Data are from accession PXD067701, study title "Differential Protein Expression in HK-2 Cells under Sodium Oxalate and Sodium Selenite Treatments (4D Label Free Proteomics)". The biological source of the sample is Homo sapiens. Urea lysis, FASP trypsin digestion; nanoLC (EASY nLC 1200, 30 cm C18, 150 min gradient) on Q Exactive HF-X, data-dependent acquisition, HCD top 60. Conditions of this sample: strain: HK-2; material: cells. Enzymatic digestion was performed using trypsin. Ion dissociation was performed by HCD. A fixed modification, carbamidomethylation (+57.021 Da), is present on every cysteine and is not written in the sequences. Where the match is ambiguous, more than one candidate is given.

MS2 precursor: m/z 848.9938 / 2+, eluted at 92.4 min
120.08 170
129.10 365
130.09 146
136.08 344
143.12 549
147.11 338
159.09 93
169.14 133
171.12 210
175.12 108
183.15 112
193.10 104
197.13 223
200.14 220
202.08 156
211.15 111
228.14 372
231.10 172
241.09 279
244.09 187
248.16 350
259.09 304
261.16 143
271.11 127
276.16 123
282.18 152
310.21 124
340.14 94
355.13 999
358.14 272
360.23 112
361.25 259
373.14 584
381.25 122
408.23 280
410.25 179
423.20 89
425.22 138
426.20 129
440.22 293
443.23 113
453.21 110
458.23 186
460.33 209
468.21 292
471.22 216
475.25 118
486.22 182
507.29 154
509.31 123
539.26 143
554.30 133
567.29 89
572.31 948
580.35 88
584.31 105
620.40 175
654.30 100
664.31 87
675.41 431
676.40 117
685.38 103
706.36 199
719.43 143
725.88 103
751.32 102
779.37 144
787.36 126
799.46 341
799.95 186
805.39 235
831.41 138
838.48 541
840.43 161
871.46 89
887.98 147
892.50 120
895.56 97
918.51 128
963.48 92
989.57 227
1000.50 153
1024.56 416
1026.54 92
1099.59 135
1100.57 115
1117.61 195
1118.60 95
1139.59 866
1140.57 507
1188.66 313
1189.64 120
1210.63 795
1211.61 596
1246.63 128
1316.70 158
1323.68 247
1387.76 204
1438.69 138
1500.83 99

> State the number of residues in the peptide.
Number of residues: 16.

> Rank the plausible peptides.
VPLAQAQALVTSELEK
Confidence: 99%
Alternative assignments: none in contention

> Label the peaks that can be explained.
- y_1, 147.11
- y_6, 706.36
- y_8, 918.51
- y_9, 989.57
- y_10, 1117.61
- y_11, 1188.66
- y_12, 1316.70
- y_13, 1387.76
- y_14, 1500.83
- y_15++, 799.46
- b_2, 197.13
- b_3, 310.21
- b_4, 381.25
- b_5, 509.31
- b_6, 580.35
- y_1-H2O, 129.10
- y_1-NH3, 130.09
- y_10-H2O, 1099.59
- y_10-NH3, 1100.57
- y_13-H2O++, 685.38
- a_2, 169.14